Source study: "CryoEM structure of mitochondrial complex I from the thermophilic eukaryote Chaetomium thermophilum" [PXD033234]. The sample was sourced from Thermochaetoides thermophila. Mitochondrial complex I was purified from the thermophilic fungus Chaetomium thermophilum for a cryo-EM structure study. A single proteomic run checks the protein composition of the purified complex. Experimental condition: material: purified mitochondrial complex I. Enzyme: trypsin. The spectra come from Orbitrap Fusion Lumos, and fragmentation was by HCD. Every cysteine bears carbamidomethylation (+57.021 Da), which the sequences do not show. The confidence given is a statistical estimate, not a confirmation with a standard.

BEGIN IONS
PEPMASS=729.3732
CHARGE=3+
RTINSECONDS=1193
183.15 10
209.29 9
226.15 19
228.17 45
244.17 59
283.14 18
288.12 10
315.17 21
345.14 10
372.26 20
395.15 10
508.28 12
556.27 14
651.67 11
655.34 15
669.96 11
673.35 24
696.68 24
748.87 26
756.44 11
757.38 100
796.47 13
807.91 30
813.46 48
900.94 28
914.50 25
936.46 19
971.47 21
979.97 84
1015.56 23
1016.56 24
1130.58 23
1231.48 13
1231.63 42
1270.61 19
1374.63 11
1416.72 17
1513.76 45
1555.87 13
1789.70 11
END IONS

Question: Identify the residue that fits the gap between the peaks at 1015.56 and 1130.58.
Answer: The gap equals 115.02 and corresponds to aspartate (D), which has a residue mass of 115.03.

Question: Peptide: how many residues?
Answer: Peptide length = 21 residues.

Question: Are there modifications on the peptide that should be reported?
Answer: No, nothing to report.

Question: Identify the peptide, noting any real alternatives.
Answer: VKSAGETPGQTDTTGQQQKPK
Probability: 99%

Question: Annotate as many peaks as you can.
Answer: 757.38 y14²⁺, 979.97 y19²⁺, 244.17 y2, 813.46 y7, 1513.76 y14, 228.17 b2, 1231.63 y11, 807.91 y15²⁺, 900.94 y17²⁺, 748.87 y14-NH3²⁺, 914.50 y8, 673.35 b7, 1016.56 y9+i, 1130.58 y10, 1015.56 y9, 971.47 y19-NH3²⁺, 372.26 y3, 936.46 y18²⁺, 226.15 y2-H2O, 283.14 PGQ internal, 1416.72 y13, 655.34 b7-H2O, 508.28 y9²⁺, 756.44 y6, 345.14 QTD internal, 288.12 GET internal

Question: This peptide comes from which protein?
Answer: Early meiotic induction protein 1 (CTHT_0007440, G0RYP7, Chaetomium thermophilum), residues 98 to 118.

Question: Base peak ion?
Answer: That's y14²⁺ at m/z 757.38, in other words the last 14 residues (PGQTDTTGQQQKPK), charge 2+.